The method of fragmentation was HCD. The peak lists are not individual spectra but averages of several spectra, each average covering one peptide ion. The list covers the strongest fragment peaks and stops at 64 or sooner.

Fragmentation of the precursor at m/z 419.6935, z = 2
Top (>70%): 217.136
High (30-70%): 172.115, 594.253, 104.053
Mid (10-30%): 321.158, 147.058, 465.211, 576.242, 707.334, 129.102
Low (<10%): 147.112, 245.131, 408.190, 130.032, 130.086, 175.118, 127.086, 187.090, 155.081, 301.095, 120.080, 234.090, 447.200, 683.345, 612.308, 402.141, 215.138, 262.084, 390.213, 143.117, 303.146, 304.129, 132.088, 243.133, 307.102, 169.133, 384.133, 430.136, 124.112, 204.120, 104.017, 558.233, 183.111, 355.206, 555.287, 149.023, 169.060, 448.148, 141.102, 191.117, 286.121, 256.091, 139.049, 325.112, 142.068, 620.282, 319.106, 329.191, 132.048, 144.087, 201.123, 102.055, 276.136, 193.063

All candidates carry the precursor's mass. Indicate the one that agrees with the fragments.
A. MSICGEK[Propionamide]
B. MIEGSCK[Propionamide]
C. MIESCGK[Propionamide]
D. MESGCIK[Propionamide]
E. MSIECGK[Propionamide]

Option B: MIEGSCK[Propionamide].

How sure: 0.99
Peak identities: {"102.055": "imm(E)", "104.053": "imm(M)", "201.123": "y1-NH3", "215.138": "internal-IE-CO", "217.136": "a2", "243.133": "internal-IE", "245.131": "b2", "303.146": "y2-H2O", "304.129": "y2-NH3", "321.158": "y2", "408.190": "y3", "447.200": "y4-H2O", "465.211": "y4", "576.242": "y5-H2O", "594.253": "y5", "707.334": "y6"}